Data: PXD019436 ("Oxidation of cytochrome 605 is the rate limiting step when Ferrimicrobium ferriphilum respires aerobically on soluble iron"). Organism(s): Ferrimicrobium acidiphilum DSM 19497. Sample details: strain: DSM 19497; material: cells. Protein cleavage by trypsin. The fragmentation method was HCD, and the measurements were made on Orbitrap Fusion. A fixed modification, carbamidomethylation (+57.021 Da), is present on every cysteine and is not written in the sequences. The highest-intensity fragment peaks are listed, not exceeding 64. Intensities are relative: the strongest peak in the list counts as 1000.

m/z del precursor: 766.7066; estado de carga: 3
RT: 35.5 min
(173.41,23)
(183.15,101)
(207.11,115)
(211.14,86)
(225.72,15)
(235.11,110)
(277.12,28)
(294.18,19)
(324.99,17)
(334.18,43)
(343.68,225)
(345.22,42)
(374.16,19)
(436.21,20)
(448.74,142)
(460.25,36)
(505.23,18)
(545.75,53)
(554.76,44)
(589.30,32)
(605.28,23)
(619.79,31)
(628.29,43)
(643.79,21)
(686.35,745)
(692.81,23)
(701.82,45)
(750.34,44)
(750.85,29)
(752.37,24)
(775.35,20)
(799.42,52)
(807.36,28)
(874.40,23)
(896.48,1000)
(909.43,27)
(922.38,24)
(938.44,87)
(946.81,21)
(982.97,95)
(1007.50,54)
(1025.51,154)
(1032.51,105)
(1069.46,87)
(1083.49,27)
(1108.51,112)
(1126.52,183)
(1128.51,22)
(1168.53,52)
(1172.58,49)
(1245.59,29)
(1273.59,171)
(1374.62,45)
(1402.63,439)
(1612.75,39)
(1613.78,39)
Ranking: {"SFVFDRGESTFEPLPEDAVR": "very high, 99%"}
Mods: none; Calculated mass: 2297.0964 Da; Cleavages seen: 13 of 19; From protein: AFG1-like ATPase (FEAC_00760, A0A0D8FYH3); Stretches of unproven order: S1-F2, D5-R6, G7-E8, S9-T10, A18-R20
Fragment assignments:
int PL-CO 183.15
a2 207.11
int PL 211.14
b2 235.11
int FE 277.12
b3 334.18
y6++ 343.68
y3 345.22
y8++ 448.74
y4 460.25
b10-H2O++ 554.76
y5 589.30
b11-H2O++ 628.29
y6 686.35
b12-H2O++ 692.81
b12++ 701.82
b13++ 750.34
b6 752.37
y7 799.42
y8 896.48
y16++ 909.43
b8 938.44
y17++ 982.97
y9-H2O 1007.50
y9 1025.51
y18++ 1032.51
b10-H2O 1108.51
b10 1126.52
y10 1172.58
a11 1245.59
b11 1273.59
a12 1374.62
b12 1402.63
b14 1612.75